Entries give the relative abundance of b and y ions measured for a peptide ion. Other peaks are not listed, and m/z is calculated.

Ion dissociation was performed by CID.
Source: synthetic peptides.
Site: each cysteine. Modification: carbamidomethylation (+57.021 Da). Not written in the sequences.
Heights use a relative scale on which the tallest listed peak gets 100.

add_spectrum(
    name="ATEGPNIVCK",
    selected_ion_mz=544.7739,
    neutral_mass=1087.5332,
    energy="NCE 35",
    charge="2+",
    data=[(147.1128,1,"y1"),(173.0921,10,"b2"),(302.1347,5,"b3"),(307.1435,41,"y2"),(317.1731,1,"y5^2+"),(359.1561,10,"b4"),(365.6995,5,"y6^2+"),(394.2102,3,"y7^2+"),(406.2119,67,"y3"),(456.2089,1,"b5"),(458.7315,82,"y8^2+"),(509.2553,26,"y9^2+"),(519.2960,8,"y4"),(570.2518,2,"b6"),(633.3389,2,"y5"),(683.3359,16,"b7"),(730.3916,55,"y6"),(782.4043,13,"b8"),(787.4131,100,"y7"),(916.4557,47,"y8"),(942.4349,18,"b9"),(1017.5034,1,"y9")]
)

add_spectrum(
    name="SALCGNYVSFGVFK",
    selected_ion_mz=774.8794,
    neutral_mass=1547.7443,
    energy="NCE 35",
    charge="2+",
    data=[(272.1605,5,"b3"),(294.1812,47,"y2"),(393.2496,7,"y3"),(432.1911,11,"b4"),(450.2711,32,"y4"),(473.7553,1,"y8^2+"),(489.2126,2,"b5"),(559.2875,1,"y10^2+"),(597.3395,29,"y5"),(603.2555,6,"b6"),(639.3028,48,"y11^2+"),(684.3715,90,"y6"),(695.8448,100,"y12^2+"),(731.3634,12,"y13^2+"),(766.3188,36,"b7"),(783.4399,37,"y7"),(865.3873,27,"b8"),(946.5033,27,"y8"),(952.4193,10,"b9"),(1060.5463,12,"y9"),(1099.4877,13,"b10"),(1117.5676,68,"y10"),(1156.5092,7,"b11"),(1255.5776,56,"b12"),(1277.5983,29,"y11"),(1390.6824,2,"y12"),(1402.6460,11,"b13"),(1461.7195,1,"y13")]
)

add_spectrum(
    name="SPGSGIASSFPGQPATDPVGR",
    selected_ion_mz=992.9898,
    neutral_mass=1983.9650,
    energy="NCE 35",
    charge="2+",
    data=[(329.1456,1,"b4"),(331.2088,1,"y3"),(386.1670,1,"b5"),(428.2616,28,"y4"),(499.2511,4,"b6"),(499.2567,4,"y10^2+"),(543.2885,5,"y5"),(547.7831,1,"y11^2+"),(570.2882,7,"b7"),(621.3173,3,"y12^2+"),(644.3362,4,"y6"),(657.3203,3,"b8"),(664.8333,1,"y13^2+"),(708.3493,3,"y14^2+"),(715.3734,2,"y7"),(744.3522,4,"b9"),(800.4099,1,"y16^2+"),(812.4261,65,"y8"),(891.4207,20,"b10"),(900.9474,7,"y19^2+"),(940.4847,3,"y9"),(949.4738,3,"y20^2+"),(997.5061,1,"y10"),(1045.4949,2,"b12"),(1094.5588,100,"y11"),(1173.5535,24,"b13"),(1241.6273,21,"y12"),(1270.6062,1,"b14"),(1328.6593,15,"y13"),(1341.6433,2,"b15"),(1415.6914,18,"y14"),(1442.6910,3,"b16"),(1486.7285,18,"y15"),(1557.7180,18,"b17"),(1599.8125,1,"y16"),(1654.7708,1,"b18"),(1656.8340,1,"y17"),(1743.8661,1,"y18"),(1753.8391,2,"b19"),(1800.8875,1,"y19"),(1810.8606,1,"b20"),(1897.9403,1,"y20")]
)

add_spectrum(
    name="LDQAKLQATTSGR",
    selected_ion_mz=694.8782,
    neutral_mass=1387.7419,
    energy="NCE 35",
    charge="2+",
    data=[(229.1183,2,"b2"),(232.1404,1,"y2"),(319.1725,4,"y3"),(335.2001,1,"b6^2+"),(357.1768,12,"b3"),(360.6854,1,"y7^2+"),(399.2294,1,"b7^2+"),(417.2274,1,"y8^2+"),(420.2201,9,"y4"),(428.2140,15,"b4"),(481.2749,12,"y9^2+"),(485.2718,1,"b9^2+"),(516.7935,7,"y10^2+"),(521.2678,20,"y5"),(556.3090,7,"b5"),(579.3117,1,"b11^2+"),(580.8228,42,"y11^2+"),(592.3049,38,"y6"),(638.3362,17,"y12^2+"),(669.3930,24,"b6"),(720.3635,64,"y7"),(797.4516,10,"b7"),(833.4476,100,"y8"),(868.4887,7,"b8"),(961.5425,34,"y9"),(969.5364,4,"b9"),(1032.5796,17,"y10"),(1070.5841,2,"b10"),(1157.6161,1,"b11"),(1160.6382,2,"y11"),(1214.6376,1,"b12"),(1275.6652,1,"y12")]
)

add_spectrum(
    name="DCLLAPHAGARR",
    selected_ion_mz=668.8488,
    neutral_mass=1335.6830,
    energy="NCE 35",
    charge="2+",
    data=[(276.0649,3,"b2"),(331.2201,1,"y2"),(334.1910,1,"y6^2+"),(382.7173,3,"y7^2+"),(389.1489,4,"b3"),(418.2359,3,"y8^2+"),(439.7131,1,"b8^2+"),(459.2786,1,"y4"),(468.2238,1,"b9^2+"),(474.7780,2,"y9^2+"),(502.2330,2,"b4"),(530.3157,1,"y5"),(531.3199,3,"y10^2+"),(573.2701,2,"b5"),(581.7929,1,"b11^2+"),(611.3353,100,"y11^2+"),(764.4274,4,"y7"),(807.3818,1,"b7"),(835.4645,2,"y8"),(878.4189,2,"b8"),(935.4404,1,"b9"),(948.5486,1,"y9"),(1006.4775,1,"b10"),(1061.6327,1,"y10"),(1162.5786,5,"b11"),(1221.6633,1,"y11")]
)

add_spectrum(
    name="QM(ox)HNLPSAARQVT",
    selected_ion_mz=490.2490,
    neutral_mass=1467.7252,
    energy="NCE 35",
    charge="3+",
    data=[(207.0837,1,"b3^2+"),(219.1339,1,"y2"),(252.1505,1,"y4^2+"),(264.1052,1,"b4^2+"),(276.1013,1,"b2"),(287.6690,1,"y5^2+"),(320.6472,19,"b5^2+"),(323.1876,1,"y6^2+"),(347.1925,2,"y3"),(366.7036,1,"y7^2+"),(369.1736,6,"b6^2+"),(412.6896,7,"b7^2+"),(413.1602,7,"b3"),(415.2299,100,"y8^2+"),(448.2082,8,"b8^2+"),(471.7720,1,"y9^2+"),(483.7267,1,"b9^2+"),(503.2936,3,"y4"),(527.2031,2,"b4"),(528.7935,1,"y10^2+"),(561.7773,1,"b10^2+"),(574.3307,10,"y5"),(597.3229,1,"y11^2+"),(625.8066,7,"b11^2+"),(640.2872,39,"b5"),(645.3679,7,"y6"),(670.8406,1,"y12^2+"),(675.3408,23,"b12^2+"),(732.3999,8,"y7"),(737.3399,1,"b6"),(824.3719,1,"b7"),(829.4526,14,"y8"),(895.4091,1,"b8"),(942.5367,1,"y9"),(966.4462,1,"b9")]
)

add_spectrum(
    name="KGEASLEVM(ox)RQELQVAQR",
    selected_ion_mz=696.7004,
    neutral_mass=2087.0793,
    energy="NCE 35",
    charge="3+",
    data=[(237.1214,1,"b5^2+"),(237.1452,1,"y4^2+"),(301.1745,1,"y5^2+"),(303.1775,1,"y2"),(315.1663,2,"b3"),(358.1847,1,"b7^2+"),(374.2146,2,"y3"),(386.2034,2,"b4"),(422.2378,1,"y7^2+"),(473.2354,4,"b5"),(473.2831,4,"y4"),(481.2366,1,"b9^2+"),(486.2671,1,"y8^2+"),(559.2872,3,"b10^2+"),(564.3176,3,"y9^2+"),(586.3195,2,"b6"),(601.3416,6,"y5"),(623.3165,1,"b11^2+"),(637.8353,4,"y10^2+"),(687.3695,8,"y11^2+"),(687.8377,14,"b12^2+"),(714.4257,9,"y6"),(715.3621,7,"b7"),(744.3798,2,"b13^2+"),(751.8908,11,"y12^2+"),(808.4091,13,"b14^2+"),(808.4329,13,"y13^2+"),(814.4305,2,"b8"),(843.4683,5,"y7"),(851.9489,23,"y14^2+"),(857.9432,2,"b15^2+"),(887.4674,25,"y15^2+"),(893.4618,3,"b16^2+"),(951.9887,16,"y16^2+"),(957.4911,4,"b17^2+"),(961.4659,1,"b9"),(971.5269,11,"y8"),(980.4995,100,"y17^2+"),(1117.5670,1,"b10"),(1127.6279,1,"y9"),(1373.7318,1,"y11"),(1374.6682,1,"b12"),(1487.7522,1,"b13"),(1785.9164,1,"b16")]
)

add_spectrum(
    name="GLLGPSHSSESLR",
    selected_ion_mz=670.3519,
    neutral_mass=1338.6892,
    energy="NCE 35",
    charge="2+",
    data=[(284.1969,2,"b3"),(288.2030,1,"y2"),(341.2183,3,"b4"),(375.2007,9,"b8^2+"),(375.2350,9,"y3"),(408.2039,11,"y7^2+"),(438.2711,1,"b5"),(451.7200,4,"y8^2+"),(483.2380,1,"b10^2+"),(500.2463,34,"y9^2+"),(504.2776,4,"y4"),(525.3031,3,"b6"),(526.7540,1,"b11^2+"),(528.7571,100,"y10^2+"),(583.2960,1,"b12^2+"),(585.2991,88,"y11^2+"),(591.3097,11,"y5"),(641.8411,9,"y12^2+"),(662.3621,9,"b7"),(678.3417,28,"y6"),(749.3940,4,"b8"),(815.4006,19,"y7"),(836.4261,2,"b9"),(902.4326,8,"y8"),(965.4687,8,"b10"),(999.4854,37,"y9"),(1052.5007,1,"b11"),(1056.5068,31,"y10"),(1165.5848,4,"b12"),(1169.5909,4,"y11")]
)

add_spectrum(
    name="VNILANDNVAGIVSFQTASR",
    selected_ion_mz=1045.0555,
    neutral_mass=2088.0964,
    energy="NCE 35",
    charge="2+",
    data=[(327.2027,3,"b3"),(333.1881,2,"y3"),(434.2358,8,"y4"),(440.2867,2,"b4"),(511.3239,4,"b5"),(533.2880,1,"y10^2+"),(562.2944,17,"y5"),(618.3408,1,"y12^2+"),(625.3668,2,"b6"),(675.3622,1,"y13^2+"),(709.3628,19,"y6"),(740.3937,5,"b7"),(789.8972,1,"y15^2+"),(796.3948,100,"y7"),(825.4157,3,"y16^2+"),(854.4366,4,"b8"),(881.9578,3,"y17^2+"),(895.4632,82,"y8"),(938.4998,6,"y18^2+"),(953.5051,25,"b9"),(995.5212,3,"y19^2+"),(1008.5472,17,"y9"),(1024.5422,18,"b10"),(1065.5687,60,"y10"),(1081.5636,4,"b11"),(1136.6058,74,"y11"),(1194.6477,27,"b12"),(1235.6743,8,"y12"),(1293.7162,34,"b13"),(1349.7172,13,"y13"),(1380.7482,5,"b14"),(1464.7441,9,"y14"),(1527.8165,9,"b15"),(1578.7871,17,"y15"),(1649.8242,17,"y16"),(1655.8751,5,"b16"),(1756.9229,2,"b17"),(1762.9082,1,"y17"),(1827.9600,5,"b18"),(1875.9923,1,"y18"),(1914.9919,3,"b19")]
)

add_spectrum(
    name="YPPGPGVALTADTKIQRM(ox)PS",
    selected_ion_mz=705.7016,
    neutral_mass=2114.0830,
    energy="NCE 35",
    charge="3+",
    data=[(203.1026,1,"y2"),(261.1234,3,"b2"),(350.1380,1,"y3"),(358.1761,1,"b3"),(374.1945,1,"y6^2+"),(415.1976,1,"b4"),(438.2420,1,"y7^2+"),(488.7658,3,"y8^2+"),(506.2391,1,"y4"),(512.2504,1,"b5"),(546.2793,1,"y9^2+"),(569.2719,1,"b6"),(581.7979,1,"y10^2+"),(632.3217,1,"y11^2+"),(634.2977,1,"y5"),(668.3402,2,"b7"),(684.8615,4,"b14^2+"),(688.8638,9,"y12^2+"),(724.3823,2,"y13^2+"),(739.3774,1,"b8"),(741.4036,1,"b15^2+"),(747.3818,1,"y6"),(773.9165,1,"y14^2+"),(802.4272,1,"y15^2+"),(805.4329,1,"b16^2+"),(850.9536,5,"y16^2+"),(852.4614,2,"b9"),(875.4767,1,"y7"),(879.4644,7,"y17^2+"),(883.4834,1,"b17^2+"),(927.9907,100,"y18^2+"),(953.5091,1,"b10"),(957.0011,3,"b18^2+"),(976.5172,2,"y19^2+"),(976.5244,2,"y8"),(1005.5275,1,"b19^2+"),(1024.5463,1,"b11"),(1091.5514,1,"y9"),(1139.5731,1,"b12"),(1162.5885,1,"y10"),(1240.6208,1,"b13"),(1263.6361,1,"y11"),(1368.7158,1,"b14"),(1376.7202,1,"y12"),(1447.7573,1,"y13"),(1546.8258,1,"y14"),(1603.8472,1,"y15")]
)

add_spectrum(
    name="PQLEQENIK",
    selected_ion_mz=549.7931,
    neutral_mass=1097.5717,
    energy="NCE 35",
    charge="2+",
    data=[(226.1186,35,"b2"),(252.1448,1,"y4^2+"),(260.1969,3,"y2"),(316.1741,1,"y5^2+"),(339.2027,14,"b3"),(374.2398,7,"y3"),(380.6954,1,"y6^2+"),(437.2375,1,"y7^2+"),(468.2453,12,"b4"),(501.2667,4,"y8^2+"),(503.2824,8,"y4"),(596.3038,4,"b5"),(631.3409,16,"y5"),(725.3464,6,"b6"),(760.3835,33,"y6"),(839.3893,6,"b7"),(873.4677,100,"y7"),(952.4734,9,"b8"),(1001.5262,7,"y8")]
)

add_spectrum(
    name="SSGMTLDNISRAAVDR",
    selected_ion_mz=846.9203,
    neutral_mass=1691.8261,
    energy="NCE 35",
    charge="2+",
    data=[(290.1459,3,"y2"),(363.1333,1,"b4"),(389.2143,3,"y3"),(444.2565,2,"y8^2+"),(460.2514,6,"y4"),(464.1810,1,"b5"),(501.2780,100,"y9^2+"),(531.2885,16,"y5"),(577.2650,1,"b6"),(581.7797,2,"b11^2+"),(615.3335,4,"y11^2+"),(617.2982,3,"b12^2+"),(652.8168,3,"b13^2+"),(665.8573,4,"y12^2+"),(687.3896,2,"y6"),(692.2920,7,"b7"),(702.3510,2,"b14^2+"),(731.3776,6,"y13^2+"),(759.8645,18,"b15^2+"),(759.8883,18,"y14^2+"),(774.4217,7,"y7"),(803.4043,9,"y15^2+"),(806.3349,9,"b8"),(887.5057,2,"y8"),(919.4189,5,"b9"),(1001.5486,13,"y9"),(1006.4510,1,"b10"),(1116.5756,1,"y10"),(1162.5521,10,"b11"),(1229.6597,1,"y11"),(1233.5892,5,"b12"),(1304.6263,6,"b13"),(1330.7074,1,"y12"),(1403.6947,6,"b14"),(1518.7217,77,"b15"),(1518.7693,77,"y14")]
)

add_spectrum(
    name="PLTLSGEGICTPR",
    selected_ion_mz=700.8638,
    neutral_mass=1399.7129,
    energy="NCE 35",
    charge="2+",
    data=[(211.1441,6,"b2"),(272.1717,19,"y2"),(312.1918,19,"b3"),(352.1814,1,"y6^2+"),(373.2194,16,"y3"),(425.2758,12,"b4"),(445.2134,1,"y8^2+"),(488.7295,3,"y9^2+"),(512.3079,15,"b5"),(533.2501,52,"y4"),(545.2715,3,"y10^2+"),(569.3293,3,"b6"),(595.7953,9,"y11^2+"),(646.3341,25,"y5"),(652.3373,6,"y12^2+"),(703.3556,2,"y6"),(755.3934,8,"b8"),(832.3982,25,"y7"),(868.4775,19,"b9"),(889.4196,80,"y8"),(976.4517,100,"y9"),(1028.5081,12,"b10"),(1089.5358,36,"y10"),(1129.5558,14,"b11"),(1190.5834,54,"y11"),(1226.6085,1,"b12"),(1303.6675,4,"y12")]
)

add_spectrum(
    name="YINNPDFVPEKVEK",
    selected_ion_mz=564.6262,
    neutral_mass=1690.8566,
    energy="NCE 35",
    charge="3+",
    data=[(188.1155,1,"y3^2+"),(252.1630,1,"y4^2+"),(276.1554,1,"y2"),(277.1547,12,"b2"),(365.2107,9,"y6^2+"),(375.2238,1,"y3"),(391.1976,2,"b3"),(414.7449,1,"y7^2+"),(503.3188,1,"y4"),(505.2405,3,"b4"),(545.7926,1,"y9^2+"),(602.2933,1,"b5"),(632.3614,1,"y5"),(651.3405,7,"y11^2+"),(659.3273,1,"b11^2+"),(708.3619,73,"y12^2+"),(708.8615,100,"b12^2+"),(717.3203,4,"b6"),(729.4141,16,"y6"),(764.9039,8,"y13^2+"),(773.3828,2,"b13^2+"),(828.4825,1,"y7"),(864.3887,6,"b7"),(963.4570,1,"b8"),(975.5510,1,"y8"),(1060.5098,1,"b9"),(1090.5779,1,"y9"),(1187.6306,1,"y10"),(1189.5524,1,"b10"),(1301.6736,1,"y11"),(1317.6473,1,"b11"),(1415.7166,1,"y12"),(1416.7158,1,"b12")]
)